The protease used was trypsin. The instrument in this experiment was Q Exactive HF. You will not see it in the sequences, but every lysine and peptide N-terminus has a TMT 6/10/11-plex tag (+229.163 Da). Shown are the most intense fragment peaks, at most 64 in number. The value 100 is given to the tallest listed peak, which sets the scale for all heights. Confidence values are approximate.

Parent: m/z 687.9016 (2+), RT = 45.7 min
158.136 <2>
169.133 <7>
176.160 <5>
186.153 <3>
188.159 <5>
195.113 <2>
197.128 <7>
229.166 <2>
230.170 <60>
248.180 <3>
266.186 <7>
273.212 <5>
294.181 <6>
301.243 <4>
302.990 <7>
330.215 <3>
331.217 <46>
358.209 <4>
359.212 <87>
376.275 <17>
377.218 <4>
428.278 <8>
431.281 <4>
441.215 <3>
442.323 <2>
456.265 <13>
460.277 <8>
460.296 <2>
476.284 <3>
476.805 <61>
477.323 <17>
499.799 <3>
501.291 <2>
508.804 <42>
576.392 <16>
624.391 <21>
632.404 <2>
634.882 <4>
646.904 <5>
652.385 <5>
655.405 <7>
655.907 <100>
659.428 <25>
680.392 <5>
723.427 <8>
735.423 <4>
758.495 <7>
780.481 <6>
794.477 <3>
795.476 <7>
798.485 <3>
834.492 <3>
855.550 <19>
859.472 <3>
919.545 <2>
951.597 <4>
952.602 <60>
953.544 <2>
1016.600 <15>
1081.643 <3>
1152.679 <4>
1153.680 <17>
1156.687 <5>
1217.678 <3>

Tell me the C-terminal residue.
The residue is lysine (K).

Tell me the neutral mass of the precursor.
1373.789 Da, where the mass equals 2 times (m/z − 1.00728).

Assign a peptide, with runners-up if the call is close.
EPPVM[Oxidation]VTK
Posterior probability: 99%
Next best: n/a

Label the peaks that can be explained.
230.17 [intact tag]; 294.18 [int. PPV]; 331.22 [a1]; 359.21 [b1]; 376.28 [y1]; 428.28 [y6-CH4SO++]; 441.22 [int. PPVM[Oxidation]]; 456.27 [b2]; 460.28 [y6++]; 460.30 [y2-NH3]; 476.81 [y7-CH4SO++]; 477.32 [y2]; 499.80 [y7-H2O++]; 508.80 [y7++]; 576.39 [y3]; 624.39 [a4]; 652.39 [b4]; 655.91 [precursor-CH4SO++]; 659.43 [y4-CH4SO]; 723.43 [y4]; 735.42 [b5-CH4SO]; 758.50 [y5-CH4SO]; 834.49 [b6-CH4SO]; 855.55 [y6-CH4SO]; 919.55 [y6]; 952.60 [y7-CH4SO]; 1016.60 [y7]

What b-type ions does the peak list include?
b1, b2 and b4.

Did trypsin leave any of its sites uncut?
None.

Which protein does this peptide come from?
Myosin-binding protein C, slow-type (MYBPC1, A0A3Q2L3W6), residues 376 to 383.